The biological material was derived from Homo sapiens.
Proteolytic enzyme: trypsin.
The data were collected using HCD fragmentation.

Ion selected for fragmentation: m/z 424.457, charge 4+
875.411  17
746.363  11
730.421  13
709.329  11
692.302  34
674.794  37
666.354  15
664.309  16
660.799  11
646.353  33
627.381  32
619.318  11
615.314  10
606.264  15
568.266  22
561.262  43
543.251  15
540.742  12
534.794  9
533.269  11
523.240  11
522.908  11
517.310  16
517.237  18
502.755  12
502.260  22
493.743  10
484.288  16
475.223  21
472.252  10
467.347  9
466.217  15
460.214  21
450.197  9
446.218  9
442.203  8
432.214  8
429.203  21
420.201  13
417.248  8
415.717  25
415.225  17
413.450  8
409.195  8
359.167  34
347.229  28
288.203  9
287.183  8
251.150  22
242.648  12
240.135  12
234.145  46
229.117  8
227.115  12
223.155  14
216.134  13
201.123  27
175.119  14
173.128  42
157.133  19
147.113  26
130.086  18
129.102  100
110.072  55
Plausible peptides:
#1 SRDTTMKEMMHISK (confidence 0.99)
Intensity explained: 68%; Backbone bonds with an ion: 11 of 13; Source protein: DNA polymerase subunit gamma-2 (POLG2, Q9UHN1); Organism: Homo sapiens
Fragment assignments: 147.113 -> y1+, 234.145 -> y2+, 347.229 -> y3+, 484.288 -> y4+, 242.648 -> y4++, 746.363 -> y6+, 875.411 -> y7+, 502.260 -> y8++, 446.218 -> y11+++, 359.167 -> b3+, 460.214 -> b4+, 561.262 -> b5+, 692.302 -> b6+, 475.223 -> b8++, 540.742 -> b9++, 606.264 -> b10++, 674.794 -> b11++, 450.197 -> b11+++, 129.102 -> y1-H2O+, 130.086 -> y1-NH3+, 216.134 -> y2-H2O+, 429.203 -> y7-H2O++, 493.743 -> y8-NH3++, 227.115 -> b2-NH3+, 442.203 -> b4-H2O+, 543.251 -> b5-H2O+, 466.217 -> b8-H2O++, 533.269 -> a5+, 664.309 -> a6+, 420.201 -> precursor-NH3++++, 173.128 -> internal IS-CO, 201.123 -> internal IS, 223.155 -> internal HI-CO, 251.150 -> internal HI, 110.072 -> immonium H